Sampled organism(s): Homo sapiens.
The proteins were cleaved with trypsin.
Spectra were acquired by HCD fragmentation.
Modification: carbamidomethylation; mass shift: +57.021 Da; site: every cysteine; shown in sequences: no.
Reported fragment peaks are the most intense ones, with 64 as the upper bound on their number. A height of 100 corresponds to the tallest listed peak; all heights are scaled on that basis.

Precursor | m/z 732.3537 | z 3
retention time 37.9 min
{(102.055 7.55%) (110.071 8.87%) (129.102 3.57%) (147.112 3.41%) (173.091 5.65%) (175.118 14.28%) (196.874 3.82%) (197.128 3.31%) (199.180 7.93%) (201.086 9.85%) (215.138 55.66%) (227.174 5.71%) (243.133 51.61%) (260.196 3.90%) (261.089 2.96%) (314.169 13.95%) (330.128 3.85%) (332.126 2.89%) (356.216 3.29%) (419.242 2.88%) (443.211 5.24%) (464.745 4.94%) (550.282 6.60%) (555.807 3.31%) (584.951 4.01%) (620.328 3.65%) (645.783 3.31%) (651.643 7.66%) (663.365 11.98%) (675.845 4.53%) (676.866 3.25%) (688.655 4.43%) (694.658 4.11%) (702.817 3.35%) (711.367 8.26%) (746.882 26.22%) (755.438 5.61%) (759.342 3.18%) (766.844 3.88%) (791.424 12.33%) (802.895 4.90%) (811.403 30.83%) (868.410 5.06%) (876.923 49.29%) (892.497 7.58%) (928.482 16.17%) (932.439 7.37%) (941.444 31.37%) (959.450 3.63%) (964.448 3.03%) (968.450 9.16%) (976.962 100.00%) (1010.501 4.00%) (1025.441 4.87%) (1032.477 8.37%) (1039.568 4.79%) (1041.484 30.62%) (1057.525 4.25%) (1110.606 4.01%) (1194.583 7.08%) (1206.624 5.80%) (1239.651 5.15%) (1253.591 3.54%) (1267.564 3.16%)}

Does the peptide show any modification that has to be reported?
The answer is no.

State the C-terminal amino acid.
R, arginine.

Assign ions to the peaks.
175.118 (y1) | 419.242 (y3) | 550.282 (y4) | 663.365 (y5) | 791.424 (y6) | 928.482 (y7) | 464.745 (y7^2) | 1057.525 (y8) | 1194.583 (y9) | 675.845 (y10^2) | 711.367 (y11^2) | 746.882 (y12^2) | 811.403 (y13^2) | 876.923 (y14^2) | 941.444 (y15^2) | 976.962 (y16^2) | 651.643 (y16^3) | 1041.484 (y17^2) | 694.658 (y17^3) | 243.133 (b2) | 314.169 (b3) | 443.211 (b4) | 1267.564 (b11) | 702.817 (b12^2) | 766.844 (b13^2) | 802.895 (y13-NH3^2) | 868.410 (y14-NH3^2) | 932.439 (y15-H2O^2) | 968.450 (y16-NH3^2) | 1032.477 (y17-H2O^2) | 215.138 (a2) | 173.091 (internal EA-CO) | 201.086 (internal EA) | 261.089 (internal EM) | 330.128 (internal EAE) | 332.126 (internal AEM) | 102.055 (imm(E)) | 110.071 (imm(H))

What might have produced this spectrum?
1. LEAEMEAARHEHQLMLMR: 99%